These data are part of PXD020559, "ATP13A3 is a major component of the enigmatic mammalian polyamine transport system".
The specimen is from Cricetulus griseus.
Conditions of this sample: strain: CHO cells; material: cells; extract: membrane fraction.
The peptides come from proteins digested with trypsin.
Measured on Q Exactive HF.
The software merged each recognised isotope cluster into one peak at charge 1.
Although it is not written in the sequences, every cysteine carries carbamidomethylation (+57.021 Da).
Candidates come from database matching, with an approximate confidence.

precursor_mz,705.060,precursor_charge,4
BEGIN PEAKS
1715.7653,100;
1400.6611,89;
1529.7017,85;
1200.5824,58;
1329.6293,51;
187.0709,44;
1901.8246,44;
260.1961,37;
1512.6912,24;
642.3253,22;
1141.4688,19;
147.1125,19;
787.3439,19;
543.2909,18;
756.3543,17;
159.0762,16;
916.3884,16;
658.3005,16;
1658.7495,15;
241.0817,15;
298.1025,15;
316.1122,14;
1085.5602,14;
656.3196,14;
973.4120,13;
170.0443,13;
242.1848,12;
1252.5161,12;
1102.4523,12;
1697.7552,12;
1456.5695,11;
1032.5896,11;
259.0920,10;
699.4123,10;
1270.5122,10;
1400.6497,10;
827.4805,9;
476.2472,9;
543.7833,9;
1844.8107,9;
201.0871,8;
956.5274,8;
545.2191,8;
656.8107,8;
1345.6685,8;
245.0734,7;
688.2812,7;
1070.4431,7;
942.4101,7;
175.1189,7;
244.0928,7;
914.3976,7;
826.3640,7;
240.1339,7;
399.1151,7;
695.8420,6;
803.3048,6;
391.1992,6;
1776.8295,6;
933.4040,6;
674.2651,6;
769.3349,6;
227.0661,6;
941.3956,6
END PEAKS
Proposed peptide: IKEDGDEEGEGEEAEDEEQRGPELK
ID confidence: 0.99
Other possibilities: none in contention
PTMs: none | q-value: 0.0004 | Protein: Transcription elongation factor SPT6 (Supt6h, G3IGH6) | Observed mass: 2816.211 Da | Residues the ladder does not order: I1-K2, E3-D6, R20-E23
Assigned peaks: y1 (147.1125), y2 (260.1961), y6 (699.4123), y7 (827.4805), y9 (1085.5602), y10 (1200.5824), y11 (1329.6293), y12 (1400.6611), y13 (1529.7017), y14 (1658.7495), y15 (1715.7653), y16 (1844.8107), y17 (1901.8246), b2 (242.1848), b6 (658.3005), b7 (787.3439), b8 (916.3884), b9 (973.4120), b10 (1102.4523), y11-NH3 2+ (656.8107), y13-NH3 (1512.6912), y13-H2O 2+ (756.3543), y15-H2O (1697.7552), y16-NH3 2+ (914.3976), y17-H2O 2+ (942.4101), b7-H2O (769.3349), b11-H2O (1141.4688), b12-H2O (1270.5122), EG-CO internal (159.0762), EG internal (187.0709), EA internal (201.0871), EE-H2O internal (241.0817), GEG internal (244.0928), EE internal (259.0920), EEG-H2O internal (298.1025), EEG internal (316.1122)